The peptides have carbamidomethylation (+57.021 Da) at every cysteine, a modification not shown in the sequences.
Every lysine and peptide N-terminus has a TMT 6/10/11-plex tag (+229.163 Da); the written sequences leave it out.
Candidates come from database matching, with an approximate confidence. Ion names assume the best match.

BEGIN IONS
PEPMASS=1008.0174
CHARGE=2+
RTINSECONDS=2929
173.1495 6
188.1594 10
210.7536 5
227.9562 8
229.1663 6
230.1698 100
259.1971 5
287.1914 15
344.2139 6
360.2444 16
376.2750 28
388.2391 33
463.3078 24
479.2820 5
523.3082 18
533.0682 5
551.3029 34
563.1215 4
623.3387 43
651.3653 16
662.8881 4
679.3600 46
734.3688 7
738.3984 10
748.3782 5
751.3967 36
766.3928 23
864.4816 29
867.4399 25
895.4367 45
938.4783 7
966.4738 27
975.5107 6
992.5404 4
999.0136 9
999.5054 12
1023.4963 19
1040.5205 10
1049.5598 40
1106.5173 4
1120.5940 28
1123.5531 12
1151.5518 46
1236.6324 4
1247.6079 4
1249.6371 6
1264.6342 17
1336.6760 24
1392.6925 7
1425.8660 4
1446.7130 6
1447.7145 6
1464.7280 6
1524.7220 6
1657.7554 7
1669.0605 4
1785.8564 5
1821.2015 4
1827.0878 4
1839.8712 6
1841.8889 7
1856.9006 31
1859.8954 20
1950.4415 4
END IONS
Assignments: 376.2750 y_1 +K, 463.3078 y_2 +S, 623.3387 y_3 +C, 751.3967 y_4 +Q, 864.4816 y_5 +L, 992.5404 y_6 +Q, 1049.5598 y_7 +G, 1120.5940 y_8 +A, 1249.6371 y_9 +E, 1336.6760 y_10 +S, 1464.7280 y_11 +Q, 287.1914 b_1 +G, 388.2391 b_2 +T, 551.3029 b_3 +Y, 679.3600 b_4 +Q, 766.3928 b_5 +S, 895.4367 b_6 +E, 966.4738 b_7 +A, 1023.4963 b_8 +G, 1151.5518 b_9 +Q, 1264.6342 b_10 +L, 1392.6925 b_11 +Q, 734.3688 y_4-NH3, 975.5107 y_6-NH3, 1446.7130 y_11-H2O, 1447.7145 y_11-NH3, 748.3782 b_5-H2O, 1247.6079 b_10-NH3, 259.1971 a_1, 360.2444 a_2, 523.3082 a_3, 651.3653 a_4, 738.3984 a_5, 867.4399 a_6, 938.4783 a_7, 1123.5531 a_9, 999.0136 precursor-H2O++, 999.5054 precursor-NH3++, 230.1698 tag ion
Hits:
  GTYQSEAGQLQCSK - secure
Calculated mass: 2014.0195 Da
Error: +0.4 ppm
Share of listed intensity explained: 82%
Bond coverage: 13 of 13
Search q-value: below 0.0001
Protein's organism: Drosophila melanogaster
Precursor neutral mass: 2014.020 Da
Stretches of unproven order: none

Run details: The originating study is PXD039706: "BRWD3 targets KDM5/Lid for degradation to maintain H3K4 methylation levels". Sample species: Drosophila melanogaster. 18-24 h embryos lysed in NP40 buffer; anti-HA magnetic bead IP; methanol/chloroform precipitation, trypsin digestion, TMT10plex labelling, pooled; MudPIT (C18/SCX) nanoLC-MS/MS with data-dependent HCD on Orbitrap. Sample details: material: embryos; time: 18-24 h after egg laying; extract: anti-HA immunoprecipitation; mixed conditions: BRWD3-HA IP and Oregon-R control IP, 3 replicates each. The sample was digested using trypsin. Tandem mass spectra were obtained on Orbitrap Fusion by means of HCD fragmentation.